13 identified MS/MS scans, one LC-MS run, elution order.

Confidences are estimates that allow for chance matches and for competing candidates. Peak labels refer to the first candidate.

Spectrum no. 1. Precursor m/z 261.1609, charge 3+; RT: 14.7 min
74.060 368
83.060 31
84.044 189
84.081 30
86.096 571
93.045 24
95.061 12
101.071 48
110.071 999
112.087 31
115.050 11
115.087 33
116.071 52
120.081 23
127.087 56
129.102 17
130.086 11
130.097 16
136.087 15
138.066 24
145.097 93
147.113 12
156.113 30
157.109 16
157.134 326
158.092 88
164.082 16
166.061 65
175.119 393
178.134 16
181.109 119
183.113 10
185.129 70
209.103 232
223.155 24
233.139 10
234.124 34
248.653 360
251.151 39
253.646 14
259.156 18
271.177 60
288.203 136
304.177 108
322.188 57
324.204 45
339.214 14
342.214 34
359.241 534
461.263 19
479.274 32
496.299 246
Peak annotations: 175.119 is y1 +R; 288.203 is y2 +L; 359.241 is y3 +A; 496.299 is y4 +H; 248.653 is y4++; 157.109 is y1-H2O; 158.092 is y1-NH3; 271.177 is y2-NH3; 342.214 is y3-NH3; 479.274 is y4-NH3; 74.060 is a1; 145.097 is a2; 157.134 is internal-AI-CO; 181.109 is internal-HA-CO; 185.129 is internal-AI; 209.103 is internal-HA; 223.155 is internal-IH-CO; 251.151 is internal-IH; 322.188 is internal-AIH; 86.096 is Imm-L/I; 110.071 is Imm-H; 112.087 is Imm-R-NH3
Possible peptides: {"TAIHALR": 0.95}

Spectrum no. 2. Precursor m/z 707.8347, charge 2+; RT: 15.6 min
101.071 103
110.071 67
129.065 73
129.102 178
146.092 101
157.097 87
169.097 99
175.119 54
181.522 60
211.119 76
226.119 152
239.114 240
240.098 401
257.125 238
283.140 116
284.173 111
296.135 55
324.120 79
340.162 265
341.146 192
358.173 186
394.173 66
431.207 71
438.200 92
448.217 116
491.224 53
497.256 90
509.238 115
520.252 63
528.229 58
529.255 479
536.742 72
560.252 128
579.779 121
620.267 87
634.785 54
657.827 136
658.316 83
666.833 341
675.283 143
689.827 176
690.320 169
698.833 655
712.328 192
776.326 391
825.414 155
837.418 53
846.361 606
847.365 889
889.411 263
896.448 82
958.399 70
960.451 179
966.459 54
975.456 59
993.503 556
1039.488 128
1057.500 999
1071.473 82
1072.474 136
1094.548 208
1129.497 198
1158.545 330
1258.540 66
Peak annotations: 284.173 is y2 +HK; 431.207 is y3 +M[+15.9949]; 560.252 is y4 +E; 675.283 is y5 +D; 776.326 is y6 +T; 889.411 is y7 +L; 960.451 is y8 +A; 1057.500 is y9 +P; 529.255 is y9++; 1158.545 is y10 +T; 579.779 is y10++; 257.125 is b2 +QQ; 358.173 is b3 +T; 634.785 is b11++; 129.102 is y1-H2O; 712.328 is y6-CH4SO; 825.414 is y7-CH4SO; 896.448 is y8-CH4SO; 993.503 is y9-CH4SO; 1039.488 is y9-H2O; 497.256 is y9-CH4SO++; 520.252 is y9-H2O++; 1094.548 is y10-CH4SO; 239.114 is b2-H2O; 240.098 is b2-NH3; 340.162 is b3-H2O; 341.146 is b3-NH3; 438.200 is b4-NH3; 509.238 is b5-NH3; 837.418 is b8-H2O; 966.459 is b9-H2O; 101.071 is a1; 698.833 is precursor-H2O++; 169.097 is internal-PA; 110.071 is Imm-H
Possible peptides: {"QQTPALTDEM[+15.9949]HK": 0.99}
Probable second peptide in the scan: GVEGPQPEGDSGER, 2+, precursor 707.32. Ions: 157.097 is b2; 175.119 is y1; 448.217 is y4; 620.267 is y6; 846.361 is y8; 1071.473 is y10

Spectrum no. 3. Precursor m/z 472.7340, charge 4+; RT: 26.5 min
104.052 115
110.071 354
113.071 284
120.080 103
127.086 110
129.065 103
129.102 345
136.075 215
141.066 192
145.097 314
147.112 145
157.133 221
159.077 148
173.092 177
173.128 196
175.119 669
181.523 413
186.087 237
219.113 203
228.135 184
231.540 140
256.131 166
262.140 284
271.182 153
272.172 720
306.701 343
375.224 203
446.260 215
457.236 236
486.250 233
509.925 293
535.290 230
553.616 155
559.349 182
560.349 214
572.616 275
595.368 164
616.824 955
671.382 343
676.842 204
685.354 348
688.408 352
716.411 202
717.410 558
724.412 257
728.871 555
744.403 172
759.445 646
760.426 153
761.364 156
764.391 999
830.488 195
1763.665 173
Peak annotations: 175.119 is y1 +R; 271.182 is y4++ +PLR; 306.701 is y5++ +A; 535.290 is y9++; 616.824 is y10++ +Y; 685.354 is y11++ +H; 457.236 is y11+++; 728.871 is y12++ +S; 486.250 is y12+++; 764.391 is y13++ +A; 509.925 is y13+++; 553.616 is y14+++ +M; 572.616 is y15+++ +G; 173.092 is b2 +AT; 595.368 is y5-NH3; 724.412 is y6-NH3; 676.842 is y11-NH3++; 145.097 is a2; 141.066 is internal-TG-H2O; 159.077 is internal-TG; 104.052 is Imm-M; 110.071 is Imm-H; 136.075 is Imm-Y
Possible peptides: {"ATGMASHYAEQEAPLRR": 0.99}

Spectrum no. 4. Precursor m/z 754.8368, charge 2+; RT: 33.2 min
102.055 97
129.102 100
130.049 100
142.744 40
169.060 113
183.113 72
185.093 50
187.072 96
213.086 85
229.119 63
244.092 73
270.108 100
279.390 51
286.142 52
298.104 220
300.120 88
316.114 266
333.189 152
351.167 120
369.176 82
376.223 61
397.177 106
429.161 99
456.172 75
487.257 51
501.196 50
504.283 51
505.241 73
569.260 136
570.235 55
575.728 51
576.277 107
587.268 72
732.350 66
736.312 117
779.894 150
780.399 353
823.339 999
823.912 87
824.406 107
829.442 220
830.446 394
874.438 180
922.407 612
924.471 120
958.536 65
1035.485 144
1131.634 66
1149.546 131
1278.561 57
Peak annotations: 333.189 is y3 +ASR; 505.241 is y5 +GD; 576.277 is y6 +A; 736.312 is y7 +C[+57.0215]; 823.339 is y8 +S; 922.407 is y9 +V; 1035.485 is y10 +L; 1149.546 is y11 +N; 1278.561 is y12 +E; 587.268 is b5; 213.086 is b2-H2O; 456.172 is b4-H2O; 569.260 is b5-H2O; 570.235 is b5-NH3; 102.055 is a1; 244.092 is internal-EN
Possible peptides: {"ETENLVSC[+57.0215]AGDASR": 0.99}
Probable second peptide in the scan: EGEVVTSPSDEATKPVEQQTK, 3+, precursor 753.70. Ions: 187.072 is b2; 316.114 is b3; 376.223 is y3; 504.283 is y4; 829.442 is y7

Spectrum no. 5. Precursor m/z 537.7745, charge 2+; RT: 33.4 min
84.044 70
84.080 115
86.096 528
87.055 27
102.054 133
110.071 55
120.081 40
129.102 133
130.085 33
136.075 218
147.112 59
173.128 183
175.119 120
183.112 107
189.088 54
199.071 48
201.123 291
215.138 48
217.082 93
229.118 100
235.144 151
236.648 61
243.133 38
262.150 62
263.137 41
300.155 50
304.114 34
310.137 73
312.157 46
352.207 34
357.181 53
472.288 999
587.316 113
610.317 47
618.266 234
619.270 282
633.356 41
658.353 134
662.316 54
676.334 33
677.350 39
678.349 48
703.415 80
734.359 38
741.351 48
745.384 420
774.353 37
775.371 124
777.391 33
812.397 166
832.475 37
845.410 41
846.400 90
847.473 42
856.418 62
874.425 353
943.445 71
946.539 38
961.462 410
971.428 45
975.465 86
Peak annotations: 175.119 is y1 +R; 262.150 is y2 +S; 472.288 is y4 +PL; 587.316 is y5 +D; 658.353 is y6 +A; 745.384 is y7 +S; 874.425 is y8 +E; 961.462 is y9 +S; 201.123 is b2 +LS; 856.418 is y8-H2O; 943.445 is y9-H2O; 183.112 is b2-H2O; 312.157 is b3-H2O; 173.128 is a2; 189.088 is internal-SE-CO; 199.071 is internal-SE-H2O; 217.082 is internal-SE; 304.114 is internal-SES; 84.044 is Imm-E-H2O; 86.096 is Imm-L/I; 102.054 is Imm-E
Possible peptides: {"LSESADPLSR": 0.99}

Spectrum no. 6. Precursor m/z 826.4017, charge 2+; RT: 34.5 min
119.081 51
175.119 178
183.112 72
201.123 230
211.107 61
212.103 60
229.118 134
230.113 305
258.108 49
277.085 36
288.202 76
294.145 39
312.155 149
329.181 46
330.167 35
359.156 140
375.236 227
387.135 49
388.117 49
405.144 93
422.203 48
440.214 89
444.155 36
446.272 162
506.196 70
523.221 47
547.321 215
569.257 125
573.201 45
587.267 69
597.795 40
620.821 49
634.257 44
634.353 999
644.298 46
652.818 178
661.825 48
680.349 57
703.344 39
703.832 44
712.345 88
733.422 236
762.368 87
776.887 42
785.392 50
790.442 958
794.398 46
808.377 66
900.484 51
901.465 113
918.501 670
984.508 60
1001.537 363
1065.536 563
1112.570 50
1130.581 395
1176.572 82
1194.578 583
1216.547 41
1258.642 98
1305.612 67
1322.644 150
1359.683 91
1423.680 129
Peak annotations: 175.119 is y1 +R; 288.202 is y2 +L; 375.236 is y3 +S; 446.272 is y4 +A; 547.321 is y5 +T; 634.353 is y6 +S; 733.422 is y7 +V; 790.442 is y8 +G; 918.501 is y9 +Q; 1065.536 is y10 +M[+15.9949]; 1194.578 is y11 +E; 597.795 is y11++; 1322.644 is y12 +Q; 661.825 is y12++; 1423.680 is y13 +T; 712.345 is y13++; 229.118 is b2 +EV; 330.167 is b3 +T; 587.267 is b5 +QE; 900.484 is y9-H2O; 901.465 is y9-NH3; 1001.537 is y10-CH4SO; 1130.581 is y11-CH4SO; 1176.572 is y11-H2O; 1258.642 is y12-CH4SO; 1305.612 is y12-NH3; 652.818 is y12-H2O++; 1359.683 is y13-CH4SO; 680.349 is y13-CH4SO++; 703.344 is y13-H2O++; 703.832 is y13-NH3++; 211.107 is b2-H2O; 312.155 is b3-H2O; 440.214 is b4-H2O; 569.257 is b5-H2O; 201.123 is a2; 794.398 is precursor-CH4SO++; 212.103 is internal-TQ-H2O; 230.113 is internal-TQ; 258.108 is internal-QE; 277.085 is internal-EM[+15.9949]; 329.181 is internal-VTQ; 359.156 is internal-TQE; 387.135 is internal-QEM[+15.9949]-H2O; 405.144 is internal-QEM[+15.9949]; 506.196 is internal-TQEM[+15.9949]
Possible peptides: {"EVTQEM[+15.9949]QGVSTASLR": 0.99}

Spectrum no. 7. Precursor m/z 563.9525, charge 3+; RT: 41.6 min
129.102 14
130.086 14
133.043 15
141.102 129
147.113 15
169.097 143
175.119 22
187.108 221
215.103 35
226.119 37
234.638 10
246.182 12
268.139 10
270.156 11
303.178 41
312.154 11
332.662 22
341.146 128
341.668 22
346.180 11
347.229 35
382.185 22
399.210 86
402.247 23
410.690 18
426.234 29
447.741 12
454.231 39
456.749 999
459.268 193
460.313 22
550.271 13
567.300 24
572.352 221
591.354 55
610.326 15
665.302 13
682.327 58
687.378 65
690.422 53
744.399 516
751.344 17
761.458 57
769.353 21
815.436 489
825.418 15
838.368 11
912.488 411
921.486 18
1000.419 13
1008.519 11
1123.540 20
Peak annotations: 147.113 is y1 +K; 246.182 is y2 +V; 347.229 is y3 +T; 460.313 is y4 +I; 591.354 is y5 +M; 690.422 is y6 +V; 761.458 is y7 +A; 921.486 is y8 +C[+57.0215]; 1008.519 is y9 +S; 1123.540 is y10 +D; 399.210 is b3 +QRN; 567.300 is b5 +PA; 682.327 is b6 +D; 341.668 is b6++; 769.353 is b7 +S; 1000.419 is b9 +C[+57.0215]A; 129.102 is y1-H2O; 130.086 is y1-NH3; 268.139 is b2-NH3; 382.185 is b3-NH3; 550.271 is b5-NH3; 665.302 is b6-NH3; 332.662 is b6-H2O++; 751.344 is b7-H2O; 133.043 is Imm-C(cam)
Possible peptides: {"QRNPADSC[+57.0215]AVMITVK": 0.90}
Probable second peptide in the scan: DVPAGDIGVGAR, 2+, precursor 563.80. Ions: 175.119 is y1; 215.103 is b2; 303.178 is y3; 312.154 is b3; 402.247 is y4; 459.268 is y5; 572.352 is y6; 687.378 is y7; 744.399 is y8; 815.436 is y9; 912.488 is y10

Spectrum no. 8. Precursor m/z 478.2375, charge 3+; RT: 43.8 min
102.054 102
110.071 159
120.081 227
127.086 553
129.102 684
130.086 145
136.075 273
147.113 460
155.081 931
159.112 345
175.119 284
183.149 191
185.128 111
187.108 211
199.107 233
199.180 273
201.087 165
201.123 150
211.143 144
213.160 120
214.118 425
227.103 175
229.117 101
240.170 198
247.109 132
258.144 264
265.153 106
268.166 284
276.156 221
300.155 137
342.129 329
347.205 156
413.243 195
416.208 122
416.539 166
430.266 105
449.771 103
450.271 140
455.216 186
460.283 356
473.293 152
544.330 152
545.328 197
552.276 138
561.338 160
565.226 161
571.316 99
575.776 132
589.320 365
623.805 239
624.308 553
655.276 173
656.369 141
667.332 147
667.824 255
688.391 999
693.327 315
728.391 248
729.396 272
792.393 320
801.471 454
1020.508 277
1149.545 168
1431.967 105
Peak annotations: 147.113 is y1 +K; 276.156 is y2 +E; 565.226 is y4 +C[+57.0215]E; 693.327 is y5 +K; 792.393 is y6 +V; 1020.508 is y8 +DI; 1149.545 is y9 +E; 623.805 is y10++ +P; 416.208 is y10+++; 187.108 is b2 +VS; 129.102 is y1-H2O; 130.086 is y1-NH3; 258.144 is y2-H2O; 159.112 is a2; 342.129 is internal-PED; 455.216 is internal-PEDI; 102.054 is Imm-E; 416.539 is y10+++ isotope
Possible peptides: {"VSPEDIVKC[+57.0215]EEK": 0.99}
Probable second peptide in the scan: GPIVEALEK, 2+, precursor 478.28. Ions: 155.081 is b2; 268.166 is b3; 589.320 is y5; 688.391 is y6; 801.471 is y7

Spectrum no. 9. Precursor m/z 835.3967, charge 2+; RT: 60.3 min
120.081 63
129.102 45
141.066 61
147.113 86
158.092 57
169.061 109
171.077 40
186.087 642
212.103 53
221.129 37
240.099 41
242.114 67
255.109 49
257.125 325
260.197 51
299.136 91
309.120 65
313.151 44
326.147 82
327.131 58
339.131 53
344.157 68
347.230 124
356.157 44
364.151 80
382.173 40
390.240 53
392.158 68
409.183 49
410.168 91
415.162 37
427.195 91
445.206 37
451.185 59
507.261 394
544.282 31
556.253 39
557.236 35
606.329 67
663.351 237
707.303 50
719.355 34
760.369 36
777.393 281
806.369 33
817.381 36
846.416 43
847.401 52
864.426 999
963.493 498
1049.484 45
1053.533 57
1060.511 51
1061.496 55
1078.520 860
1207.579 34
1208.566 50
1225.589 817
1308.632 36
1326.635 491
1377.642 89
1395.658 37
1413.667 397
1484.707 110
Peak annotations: 147.113 is y1 +K; 260.197 is y2 +L; 347.230 is y3 +S; 507.261 is y4 +C[+57.0215]; 606.329 is y5 +V; 663.351 is y6 +G; 777.393 is y7 +N; 864.426 is y8 +S; 963.493 is y9 +V; 1078.520 is y10 +D; 1225.589 is y11 +F; 1326.635 is y12 +T; 1413.667 is y13 +S; 1484.707 is y14 +A; 186.087 is b2 +AN; 257.125 is b3 +A; 344.157 is b4 +S; 445.206 is b5 +T; 707.303 is b7 +FD; 806.369 is b8 +V; 129.102 is y1-H2O; 760.369 is y7-NH3; 846.416 is y8-H2O; 847.401 is y8-NH3; 1060.511 is y10-H2O; 1061.496 is y10-NH3; 1207.579 is y11-H2O; 1208.566 is y11-NH3; 1308.632 is y12-H2O; 1395.658 is y13-H2O; 169.061 is b2-NH3; 240.099 is b3-NH3; 326.147 is b4-H2O; 327.131 is b4-NH3; 427.195 is b5-H2O; 158.092 is a2; 364.151 is internal-TFD; 451.185 is internal-STFD; 120.081 is Imm-F
Possible peptides: {"ANASTFDVSNGVC[+57.0215]SLK": 0.99}

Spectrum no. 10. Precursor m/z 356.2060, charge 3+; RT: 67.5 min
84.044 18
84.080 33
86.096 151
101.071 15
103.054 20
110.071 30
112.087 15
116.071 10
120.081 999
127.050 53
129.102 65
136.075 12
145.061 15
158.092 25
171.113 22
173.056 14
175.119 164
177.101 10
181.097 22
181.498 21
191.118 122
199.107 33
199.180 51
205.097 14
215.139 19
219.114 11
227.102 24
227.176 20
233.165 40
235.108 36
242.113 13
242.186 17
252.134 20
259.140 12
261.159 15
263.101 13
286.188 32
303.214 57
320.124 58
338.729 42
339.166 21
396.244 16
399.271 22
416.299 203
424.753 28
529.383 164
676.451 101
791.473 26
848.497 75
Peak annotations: 175.119 is y1 +R; 303.214 is y2 +K; 416.299 is y3 +L; 529.383 is y4 +L; 676.451 is y5 +F; 338.729 is y5++; 791.473 is y6 +D; 396.244 is y6++; 848.497 is y7 +G; 424.753 is y7++; 219.114 is b2 +AF; 158.092 is y1-NH3; 286.188 is y2-NH3; 399.271 is y3-NH3; 191.118 is a2; 145.061 is internal-GD-CO; 173.056 is internal-GD; 177.101 is internal-FG-CO; 199.180 is internal-LL-CO; 205.097 is internal-FG; 227.176 is internal-LL; 233.165 is internal-FL-CO; 235.108 is internal-DF-CO; 242.186 is internal-LK; 261.159 is internal-FL; 263.101 is internal-DF; 320.124 is internal-FGD; 84.080 is Imm-K-NH3; 86.096 is Imm-L/I; 112.087 is Imm-R-NH3; 120.081 is Imm-F
Possible peptides: {"AFGDFLLKR": 0.99}

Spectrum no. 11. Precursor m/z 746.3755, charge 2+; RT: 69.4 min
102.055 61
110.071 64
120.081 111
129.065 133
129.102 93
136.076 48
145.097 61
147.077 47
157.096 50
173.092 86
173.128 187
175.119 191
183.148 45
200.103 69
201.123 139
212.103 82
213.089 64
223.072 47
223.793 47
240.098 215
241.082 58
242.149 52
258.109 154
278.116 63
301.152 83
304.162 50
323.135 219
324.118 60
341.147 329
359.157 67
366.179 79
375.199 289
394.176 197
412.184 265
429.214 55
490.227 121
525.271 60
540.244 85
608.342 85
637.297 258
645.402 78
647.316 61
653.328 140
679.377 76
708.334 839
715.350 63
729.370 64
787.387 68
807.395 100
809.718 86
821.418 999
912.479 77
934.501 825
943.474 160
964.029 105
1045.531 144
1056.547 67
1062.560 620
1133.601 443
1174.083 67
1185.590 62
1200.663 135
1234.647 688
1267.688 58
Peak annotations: 175.119 is y1 +R; 304.162 is y2 +E; 375.199 is y3 +A; 490.227 is y4 +D; 637.297 is y5 +F; 708.334 is y6 +A; 821.418 is y7 +L; 934.501 is y8 +L; 1062.560 is y9 +Q; 1133.601 is y10 +A; 1234.647 is y11 +T; 258.109 is b2 +EQ; 359.157 is b3 +T; 1045.531 is y9-NH3; 240.098 is b2-H2O; 241.082 is b2-NH3; 341.147 is b3-H2O; 412.184 is b4-H2O; 540.244 is b5-H2O; 653.328 is b6-H2O; 102.055 is a1; 145.097 is internal-TA-CO; 173.092 is internal-TA; 200.103 is internal-AQ; 242.149 is internal-QL; 301.152 is internal-QTA; 120.081 is Imm-F
Possible peptides: {"EQTAQLLAFDAER": 0.99}

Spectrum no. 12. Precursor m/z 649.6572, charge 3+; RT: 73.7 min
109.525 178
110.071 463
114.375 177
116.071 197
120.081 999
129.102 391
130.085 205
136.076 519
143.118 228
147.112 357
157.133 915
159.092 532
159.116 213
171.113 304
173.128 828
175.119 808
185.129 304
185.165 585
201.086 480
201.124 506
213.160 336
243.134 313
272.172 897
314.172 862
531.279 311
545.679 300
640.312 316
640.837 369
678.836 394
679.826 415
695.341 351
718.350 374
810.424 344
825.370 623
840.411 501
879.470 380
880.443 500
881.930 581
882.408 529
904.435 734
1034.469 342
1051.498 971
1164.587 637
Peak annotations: 175.119 is y1 +R; 718.350 is y6; 904.435 is y7 +W; 1051.498 is y8 +F; 1164.587 is y9 +L; 825.370 is y13++; 881.930 is y14++ +L; 185.129 is b2 +AI; 1034.469 is y8-NH3; 157.133 is a2; 110.071 is Imm-H; 120.081 is Imm-F; 159.092 is Imm-W
Possible peptides: {"AILTC[+57.0215]SHLFWNNESVR": 0.90}

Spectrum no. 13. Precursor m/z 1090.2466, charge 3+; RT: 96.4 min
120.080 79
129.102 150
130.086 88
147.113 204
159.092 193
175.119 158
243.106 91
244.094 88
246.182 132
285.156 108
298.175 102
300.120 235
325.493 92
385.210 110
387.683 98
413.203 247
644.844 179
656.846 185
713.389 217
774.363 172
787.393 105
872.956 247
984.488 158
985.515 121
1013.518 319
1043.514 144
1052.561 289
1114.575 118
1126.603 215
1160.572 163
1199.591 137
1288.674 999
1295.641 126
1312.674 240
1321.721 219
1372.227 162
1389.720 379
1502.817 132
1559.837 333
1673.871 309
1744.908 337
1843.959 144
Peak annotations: 147.113 is y1 +K; 246.182 is y2 +V; 1288.674 is y11; 644.844 is y11++; 1389.720 is y12 +T; 1502.817 is y13 +L; 1559.837 is y14 +G; 1673.871 is y15 +N; 1744.908 is y16 +A; 872.956 is y16++; 1843.959 is y17 +V; 1321.721 is y23++; 1372.227 is y24++ +T; 1052.561 is y28+++; 298.175 is b3 +IPS; 413.203 is b4 +D; 1013.518 is b9; 1126.603 is b10 +L; 1312.674 is b11 +W; 656.846 is b11++; 713.389 is b12++ +L; 129.102 is y1-H2O; 130.086 is y1-NH3; 985.515 is y8-H2O; 1295.641 is b11-NH3; 385.210 is a4; 285.156 is internal-VAN; 300.120 is internal-PSD; 159.092 is Imm-W
Possible peptides: {"IPSDITKEELWLVANGLTPTSEREETLVK": 0.99}

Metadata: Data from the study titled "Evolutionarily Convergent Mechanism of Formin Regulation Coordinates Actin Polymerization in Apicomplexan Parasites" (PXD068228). Source organism: Toxoplasma gondii ME49. The study asks how formin 1 (FRM1) in Toxoplasma gondii is positioned at the parasite apex and regulated during the switch from intracellular replication to motility. Proteins bound to beads, likely co-purifying with FRM1, were identified by mass spectrometry; this revealed a complex with a protein methyltransferase. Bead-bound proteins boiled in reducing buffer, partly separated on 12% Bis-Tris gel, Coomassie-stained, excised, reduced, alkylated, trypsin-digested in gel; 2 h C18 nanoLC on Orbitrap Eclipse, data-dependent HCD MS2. Sample details: strain: ME49; extract: in-gel tryptic digest. Protein cleavage by trypsin. Mass spectrometer used: Orbitrap Eclipse.